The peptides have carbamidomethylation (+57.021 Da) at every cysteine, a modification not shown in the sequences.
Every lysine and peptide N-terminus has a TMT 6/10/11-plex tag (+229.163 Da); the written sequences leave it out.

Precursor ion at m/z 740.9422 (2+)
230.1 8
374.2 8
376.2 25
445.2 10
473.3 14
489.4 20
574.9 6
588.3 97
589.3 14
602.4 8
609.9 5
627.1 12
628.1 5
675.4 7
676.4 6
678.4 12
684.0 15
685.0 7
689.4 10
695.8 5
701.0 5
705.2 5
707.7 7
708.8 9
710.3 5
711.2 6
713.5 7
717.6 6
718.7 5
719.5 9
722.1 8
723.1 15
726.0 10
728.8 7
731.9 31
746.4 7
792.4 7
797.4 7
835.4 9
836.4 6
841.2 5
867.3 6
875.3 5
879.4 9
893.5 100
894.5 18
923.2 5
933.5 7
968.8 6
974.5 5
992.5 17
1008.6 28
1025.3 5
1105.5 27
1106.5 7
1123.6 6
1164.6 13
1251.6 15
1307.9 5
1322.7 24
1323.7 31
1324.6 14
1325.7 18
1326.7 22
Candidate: SGVDFGSLLK
Conf.: 99%
Other candidates: none in contention
Mods: only the fixed ones
Elemental formula: C62[13C]8H115N13[15N]2O19
Matched intensity: 55%
Backbone bonds with an ion: 9 of 9
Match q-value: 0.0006
Protein: ATP-binding cassette sub-family C member 4 (Abcc4, E9Q236)
Taxon: Mus musculus
Measured neutral mass: 1479.870 Da
Peaks accounted for: 374.2 = b2, 376.2 = y1, 445.2 = a3, 473.3 = b3, 489.4 = y2, 588.3 = b4, 589.3 = b4 isotope, 602.4 = y3, 689.4 = y4, 731.9 = p-H2O++, 746.4 = y5, 792.4 = b6, 879.4 = b7, 893.5 = y6, 894.5 = y6 isotope, 974.5 = b8-H2O, 992.5 = b8, 1008.6 = y7, 1105.5 = b9, 1106.5 = b9 isotope, 1164.6 = y9

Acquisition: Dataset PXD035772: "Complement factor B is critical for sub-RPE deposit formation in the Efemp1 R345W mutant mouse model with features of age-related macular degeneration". The sample was obtained from Mus musculus. The proteins had been digested by trypsin. Instrument: Orbitrap Fusion Lumos (fragmentation by CID). The fragment scans are low resolution (about ±0.5 m/z).